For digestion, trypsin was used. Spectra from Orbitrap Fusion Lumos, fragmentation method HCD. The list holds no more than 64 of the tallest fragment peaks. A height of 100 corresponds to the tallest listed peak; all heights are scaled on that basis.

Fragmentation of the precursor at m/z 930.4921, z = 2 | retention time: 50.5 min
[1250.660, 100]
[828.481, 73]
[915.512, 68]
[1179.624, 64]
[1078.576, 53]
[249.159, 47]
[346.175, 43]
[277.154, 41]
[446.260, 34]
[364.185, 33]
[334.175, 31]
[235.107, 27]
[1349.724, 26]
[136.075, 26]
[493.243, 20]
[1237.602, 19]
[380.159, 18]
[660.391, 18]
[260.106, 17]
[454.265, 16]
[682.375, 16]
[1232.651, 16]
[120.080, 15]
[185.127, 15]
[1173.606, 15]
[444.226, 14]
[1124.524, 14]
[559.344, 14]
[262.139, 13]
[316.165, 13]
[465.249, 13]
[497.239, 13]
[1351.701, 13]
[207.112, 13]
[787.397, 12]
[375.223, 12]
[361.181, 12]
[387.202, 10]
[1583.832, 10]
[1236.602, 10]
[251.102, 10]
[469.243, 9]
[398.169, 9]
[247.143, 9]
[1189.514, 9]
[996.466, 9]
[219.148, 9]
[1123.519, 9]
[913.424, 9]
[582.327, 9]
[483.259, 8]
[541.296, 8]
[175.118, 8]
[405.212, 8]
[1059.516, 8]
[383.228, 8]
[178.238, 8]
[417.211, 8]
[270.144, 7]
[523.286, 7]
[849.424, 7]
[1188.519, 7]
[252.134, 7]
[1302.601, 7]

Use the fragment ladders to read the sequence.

In neutral form, the 2+ precursor at m/z 930.4921 has a mass of 1858.970 Da.

y ladder from the C-terminus, baseline water + proton = 19.018:
y2 262.139: +243.121 = possibly D + K, or R + S (order not shown)
y3 375.223: +113.084 = L/I
y4 446.260: +71.037 = A
y5 559.344: +113.084 = L/I
y6 660.391: +101.047 = T
y8 828.481: +168.090 = possibly A + P (order not shown)
y9 915.512: +87.031 = S
y10 1078.576: +163.064 = Y
y11 1179.624: +101.048 = T
y12 1250.660: +71.036 = A
y13 1349.724: +99.064 = V
y15 1583.832: +234.108 = possibly A + Y, or F + S, or H + P (order not shown)
How far from the last y ion to MH+? 276.14 = possibly L/I + Y (order not shown)

b series, read from the N-terminus, starting from a proton (1.007):
b2 277.154: +276.147 = possibly L/I + Y (order not shown)
b3 364.185: +87.031 = S

From b 364.185, y 1349.724 and the neutral mass: 147.08 = F

These steps get as far as <276.147>SFVATYS<168.090>TLAL<243.121>, leaving the gaps open. I and L are not distinguished.

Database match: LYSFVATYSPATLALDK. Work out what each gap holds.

276.147: LY, 276.147 by calculation
168.090: PA, 168.090 by calculation
243.121: DK, 243.122 by calculation
The whole peptide comes to 1858.972 Da, against 1858.970 measured.

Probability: 99%
Peak annotations: 120.080 [immonium F], 136.075 [immonium Y], 185.127 [internal-LA], 207.112 [internal-SF-CO], 219.148 [internal-FV-CO], 235.107 [internal-SF], 247.143 [internal-FV], 249.159 [a2], 251.102 [internal-YS], 252.134 [internal-PAT-H2O], 262.139 [y2], 270.144 [internal-PAT], 277.154 [b2], 316.165 [internal-SFV-H2O], 334.175 [internal-SFV], 346.175 [b3-H2O], 364.185 [b3], 375.223 [y3], 380.159 [internal-YSF-H2O], 383.228 [internal-PATL], 398.169 [internal-YSF], 405.212 [internal-SFVA], 446.260 [y4], 454.265 [internal-PATLA], 493.243 [b4-H2O], 497.239 [internal-YSFV], 559.344 [y5], 660.391 [y6], 828.481 [y8], 915.512 [y9], 1078.576 [y10], 1179.624 [y11], 1232.651 [y12-H2O], 1250.660 [y12], 1349.724 [y13], 1583.832 [y15]